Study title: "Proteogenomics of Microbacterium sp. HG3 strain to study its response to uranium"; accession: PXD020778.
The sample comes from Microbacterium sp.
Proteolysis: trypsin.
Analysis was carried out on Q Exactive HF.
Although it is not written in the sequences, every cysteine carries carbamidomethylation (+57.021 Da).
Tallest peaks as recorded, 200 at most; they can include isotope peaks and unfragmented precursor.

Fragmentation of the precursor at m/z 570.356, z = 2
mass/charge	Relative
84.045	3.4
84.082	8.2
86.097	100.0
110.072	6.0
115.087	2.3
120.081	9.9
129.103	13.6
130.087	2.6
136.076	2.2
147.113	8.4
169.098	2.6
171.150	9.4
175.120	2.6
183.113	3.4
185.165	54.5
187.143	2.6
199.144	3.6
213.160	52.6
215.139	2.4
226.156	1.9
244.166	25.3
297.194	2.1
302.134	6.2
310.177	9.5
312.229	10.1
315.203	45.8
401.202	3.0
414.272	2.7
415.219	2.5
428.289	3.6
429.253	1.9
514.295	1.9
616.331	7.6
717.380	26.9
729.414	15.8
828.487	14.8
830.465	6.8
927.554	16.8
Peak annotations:
mz,ion
147.11,y(1) +K
315.20,y(3) +PA
428.29,y(4) +L
729.41,y(7) +SDV
828.49,y(8) +V
927.55,y(9) +V
213.16,b(2) +VL
312.23,b(3) +V
129.10,y(1)-18
130.09,y(1)-17
297.19,y(3)-18
185.17,a(2)
169.10,int. PA
171.15,int. VV-28
199.14,int. VV
302.13,int. VSD
401.20,int. VVSD
415.22,int. SDVL
84.08,K-17 immonium
86.10,L/I immonium
Proposed peptide: VLVVSDVLPAK [0.98]
Modified residues: none | Calculated mass: 1138.6962 Da | Observed mass: 1138.697 Da